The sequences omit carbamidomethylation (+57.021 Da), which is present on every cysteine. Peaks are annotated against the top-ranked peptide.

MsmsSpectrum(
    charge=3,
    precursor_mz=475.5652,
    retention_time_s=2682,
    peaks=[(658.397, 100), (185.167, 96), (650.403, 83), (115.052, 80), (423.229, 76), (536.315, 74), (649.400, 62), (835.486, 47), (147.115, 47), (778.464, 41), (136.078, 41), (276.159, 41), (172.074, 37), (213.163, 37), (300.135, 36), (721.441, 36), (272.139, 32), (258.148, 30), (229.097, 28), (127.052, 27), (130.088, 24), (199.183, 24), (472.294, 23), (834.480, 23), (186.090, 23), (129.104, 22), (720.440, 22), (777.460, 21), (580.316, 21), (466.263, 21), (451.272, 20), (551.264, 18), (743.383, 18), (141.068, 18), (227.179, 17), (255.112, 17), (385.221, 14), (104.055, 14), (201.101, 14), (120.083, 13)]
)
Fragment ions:
451.272 y3
580.316 y4
743.383 y5
551.264 b6
104.055 immonium M
136.078 immonium Y
Putative peptide: AAHN[Deamidated]GVMYELYR, toss-up, 60%
Precursor neutral mass: 1423.674 Da

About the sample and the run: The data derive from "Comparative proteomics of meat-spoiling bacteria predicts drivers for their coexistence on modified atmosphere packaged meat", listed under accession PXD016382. The protease used was trypsin. Run on Q Exactive HF-X, fragmented with HCD.